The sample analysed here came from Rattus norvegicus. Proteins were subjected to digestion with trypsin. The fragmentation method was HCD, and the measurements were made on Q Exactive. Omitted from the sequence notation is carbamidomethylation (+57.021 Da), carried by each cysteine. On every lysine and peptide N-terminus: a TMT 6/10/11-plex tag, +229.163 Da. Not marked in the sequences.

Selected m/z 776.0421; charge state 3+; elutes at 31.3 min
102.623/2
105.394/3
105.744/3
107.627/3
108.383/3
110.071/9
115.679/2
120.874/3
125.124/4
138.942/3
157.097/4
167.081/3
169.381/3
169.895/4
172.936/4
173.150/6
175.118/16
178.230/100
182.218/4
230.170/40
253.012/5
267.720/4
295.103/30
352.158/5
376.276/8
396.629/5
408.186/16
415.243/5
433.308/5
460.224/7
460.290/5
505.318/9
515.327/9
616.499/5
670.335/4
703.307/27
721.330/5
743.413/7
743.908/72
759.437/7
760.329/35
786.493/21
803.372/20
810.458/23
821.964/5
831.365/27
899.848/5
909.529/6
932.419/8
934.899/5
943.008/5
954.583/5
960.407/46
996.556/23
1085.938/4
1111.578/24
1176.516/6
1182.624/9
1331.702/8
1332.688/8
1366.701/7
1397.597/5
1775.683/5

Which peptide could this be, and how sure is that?
1. DDQDGAEPSAN(deam)SVSAHNLLR, probability 99%

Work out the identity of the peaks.
m/z 960.41: b7
m/z 230.17: intact tag
m/z 760.33: b5
m/z 831.37: b6
m/z 703.31: b4
m/z 1111.58: y10
m/z 996.56: y9
m/z 810.46: y7
m/z 803.37: a6
m/z 175.12: y1
m/z 515.33: y4
m/z 1182.62: y11
m/z 110.07: H immonium
m/z 932.42: a7
m/z 460.22: b2
m/z 1366.70: y13
m/z 909.53: y8

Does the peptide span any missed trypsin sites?
Zero missed sites.

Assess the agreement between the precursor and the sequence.
From the calculated m/z, 776.0418, an error of +0.4 ppm follows.